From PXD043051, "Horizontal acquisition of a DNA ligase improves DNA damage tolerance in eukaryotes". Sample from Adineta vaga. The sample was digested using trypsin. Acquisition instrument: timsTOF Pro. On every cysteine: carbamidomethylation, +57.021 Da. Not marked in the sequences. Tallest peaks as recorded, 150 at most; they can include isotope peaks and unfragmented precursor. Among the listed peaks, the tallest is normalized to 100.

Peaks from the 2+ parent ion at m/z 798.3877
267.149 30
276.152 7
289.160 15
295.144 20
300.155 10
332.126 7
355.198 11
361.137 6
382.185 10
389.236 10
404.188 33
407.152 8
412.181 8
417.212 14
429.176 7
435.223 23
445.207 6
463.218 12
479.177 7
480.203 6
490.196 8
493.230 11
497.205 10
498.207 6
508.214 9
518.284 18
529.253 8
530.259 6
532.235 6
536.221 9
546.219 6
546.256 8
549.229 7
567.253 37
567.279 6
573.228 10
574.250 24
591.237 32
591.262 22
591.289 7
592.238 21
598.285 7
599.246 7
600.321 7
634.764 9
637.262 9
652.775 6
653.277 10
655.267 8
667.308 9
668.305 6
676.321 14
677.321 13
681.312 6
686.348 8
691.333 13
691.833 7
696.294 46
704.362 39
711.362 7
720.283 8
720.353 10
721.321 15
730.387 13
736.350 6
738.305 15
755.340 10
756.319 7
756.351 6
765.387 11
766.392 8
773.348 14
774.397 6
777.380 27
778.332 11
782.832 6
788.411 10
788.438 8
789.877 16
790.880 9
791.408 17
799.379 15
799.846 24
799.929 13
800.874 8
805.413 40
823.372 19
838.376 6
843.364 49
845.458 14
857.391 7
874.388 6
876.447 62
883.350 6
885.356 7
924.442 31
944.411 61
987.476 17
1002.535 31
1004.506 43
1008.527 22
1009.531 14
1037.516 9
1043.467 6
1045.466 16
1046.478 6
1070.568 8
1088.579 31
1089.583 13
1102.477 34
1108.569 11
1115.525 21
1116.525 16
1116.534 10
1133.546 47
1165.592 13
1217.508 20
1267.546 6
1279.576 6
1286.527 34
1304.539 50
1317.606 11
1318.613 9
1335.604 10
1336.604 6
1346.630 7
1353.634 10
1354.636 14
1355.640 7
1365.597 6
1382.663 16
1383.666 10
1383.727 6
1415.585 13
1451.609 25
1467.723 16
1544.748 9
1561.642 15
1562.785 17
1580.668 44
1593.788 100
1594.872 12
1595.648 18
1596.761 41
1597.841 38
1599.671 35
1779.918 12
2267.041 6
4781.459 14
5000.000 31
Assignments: y2 276.152 | y3 389.236 | y4 518.284 | y5 704.362 | y6 805.413 | y7 876.447 | y8 1004.506 | y9 1133.546 | y9(2+) 567.279 | y11 1353.634 | b3 300.155 | b4 463.218 | y5-H2O 686.348 | y8-NH3 987.476 | y10-NH3 1279.576 | b4-H2O 445.207 | b5-H2O 574.250 | b7-H2O 773.348 | b8-H2O 874.388 | a4 435.223 | precursor-NH3(2+) 789.877 | int(TWEL) 530.259 | y11+i 1354.636 | y11+2i 1355.640
Top candidate: ELGYEQATWELEK
Posterior probability: 99%
Elemental formula: C72H106N16O25
Precursor error: +5.9 ppm
Cleavages seen: 10 of 12
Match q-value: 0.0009
Measured neutral mass: 1594.761 Da
Order not shown by the fragments: E1-L2, E12-K13